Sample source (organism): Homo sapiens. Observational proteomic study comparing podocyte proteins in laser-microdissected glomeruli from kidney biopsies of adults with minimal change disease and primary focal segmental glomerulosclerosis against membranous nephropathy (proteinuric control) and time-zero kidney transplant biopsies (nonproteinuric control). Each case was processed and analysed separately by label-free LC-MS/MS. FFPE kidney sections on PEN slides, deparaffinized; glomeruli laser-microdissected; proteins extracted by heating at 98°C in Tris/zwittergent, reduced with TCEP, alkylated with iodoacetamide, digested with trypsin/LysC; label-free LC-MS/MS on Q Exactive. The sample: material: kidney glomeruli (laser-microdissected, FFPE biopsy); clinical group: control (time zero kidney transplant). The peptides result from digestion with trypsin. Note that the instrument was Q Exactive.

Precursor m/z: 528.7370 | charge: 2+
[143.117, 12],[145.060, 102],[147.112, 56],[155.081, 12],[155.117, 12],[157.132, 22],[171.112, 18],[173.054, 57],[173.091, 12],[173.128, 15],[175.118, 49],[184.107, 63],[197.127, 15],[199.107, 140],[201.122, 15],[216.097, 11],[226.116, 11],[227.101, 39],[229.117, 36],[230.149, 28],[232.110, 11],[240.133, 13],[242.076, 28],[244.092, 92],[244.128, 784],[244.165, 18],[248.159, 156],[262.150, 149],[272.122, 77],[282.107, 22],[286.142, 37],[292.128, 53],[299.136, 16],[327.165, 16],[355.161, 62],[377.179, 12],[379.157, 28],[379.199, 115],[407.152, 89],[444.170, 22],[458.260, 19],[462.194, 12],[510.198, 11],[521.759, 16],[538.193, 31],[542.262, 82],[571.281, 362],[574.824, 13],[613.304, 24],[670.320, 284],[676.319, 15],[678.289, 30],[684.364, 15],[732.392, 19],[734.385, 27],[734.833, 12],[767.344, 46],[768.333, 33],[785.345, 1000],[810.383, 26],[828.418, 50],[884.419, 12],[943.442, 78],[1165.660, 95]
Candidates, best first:
* (+57.02)-DVDGAYMTK | highly likely
PTMs: carbamidomethylation on the N-terminus | Precursor mass error: +0.1 ppm | Backbone bonds with an ion: 8 of 8 | From protein: Keratin, type II cytoskeletal 1 (KRT1, P04264) | Position in protein: 290-298 | Species: Homo sapiens | Precursor neutral mass: 1055.459 Da | Order taken from the database: none
Annotation: 145.060 (a1), 147.112 (y1), 173.054 (b1), 230.149 (y2-H2O), 244.092 (int DGA), 244.128 (a2), 248.159 (y2), 272.122 (b2), 292.128 (int GAY), 379.199 (y3), 407.152 (int DGAY), 444.170 (b4), 542.262 (y4), 613.304 (y5), 670.320 (y6), 785.345 (y7), 884.419 (y8)